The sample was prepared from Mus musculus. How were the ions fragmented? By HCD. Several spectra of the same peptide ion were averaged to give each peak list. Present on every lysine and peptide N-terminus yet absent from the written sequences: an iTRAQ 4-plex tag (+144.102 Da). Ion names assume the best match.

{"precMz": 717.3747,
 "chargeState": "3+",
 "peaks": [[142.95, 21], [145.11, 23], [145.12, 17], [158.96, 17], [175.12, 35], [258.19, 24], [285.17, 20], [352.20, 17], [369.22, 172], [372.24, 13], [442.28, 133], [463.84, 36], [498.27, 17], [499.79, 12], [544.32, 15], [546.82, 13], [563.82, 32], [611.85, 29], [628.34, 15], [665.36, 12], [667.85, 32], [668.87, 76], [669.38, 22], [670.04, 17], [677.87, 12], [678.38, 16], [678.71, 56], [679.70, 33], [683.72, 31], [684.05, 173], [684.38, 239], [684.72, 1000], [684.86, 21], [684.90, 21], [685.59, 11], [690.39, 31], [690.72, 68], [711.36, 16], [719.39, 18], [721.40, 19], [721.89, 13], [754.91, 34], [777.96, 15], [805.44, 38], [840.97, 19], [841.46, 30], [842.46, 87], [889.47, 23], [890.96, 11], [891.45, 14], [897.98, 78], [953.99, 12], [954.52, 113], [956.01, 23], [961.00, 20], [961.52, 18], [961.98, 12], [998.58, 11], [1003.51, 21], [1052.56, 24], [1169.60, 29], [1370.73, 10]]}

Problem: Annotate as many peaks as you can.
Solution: [(175.12, "y1+ +R"), (369.22, "y3+ +PP"), (498.27, "y4+ +E"), (442.28, "y6++ +KI"), (998.58, "y7+ +D"), (499.79, "y7++"), (563.82, "y8++ +Q"), (628.34, "y9++ +E"), (258.19, "b1+ +L"), (372.24, "b2+ +N"), (544.32, "b4+ +AT"), (891.45, "b13++"), (352.20, "y3-NH3+"), (719.39, "y11-H3PO4++"), (754.91, "y12-H3PO4++"), (805.44, "y13-H3PO4++"), (840.97, "y14-H3PO4++"), (897.98, "y15-H3PO4++"), (684.38, "b6-H3PO4+"), (1169.60, "b10-H3PO4+"), (721.40, "b11-H3PO4++"), (842.46, "b13-H3PO4++"), (684.72, "parent-H3PO4+++"), (711.36, "parent-H2O+++"), (145.11, "cleaved tag"), (721.89, "b11-H3PO4++ 13C"), (841.46, "y14-H3PO4++ 13C")]

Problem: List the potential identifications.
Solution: LNATAS(+79.97)LEQDKIEPPR (99%)

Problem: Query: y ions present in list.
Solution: y1, y3, y4, y6, y7, y8 and y9.

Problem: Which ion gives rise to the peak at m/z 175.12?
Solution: The annotation at m/z 175.12 is y1+, which stands for the last residue (R), charge 1+.

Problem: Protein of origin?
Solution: Wolframin (Wfs1, P56695), residues 27 to 42.

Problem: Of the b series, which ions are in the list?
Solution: b1, b2, b4 and b13.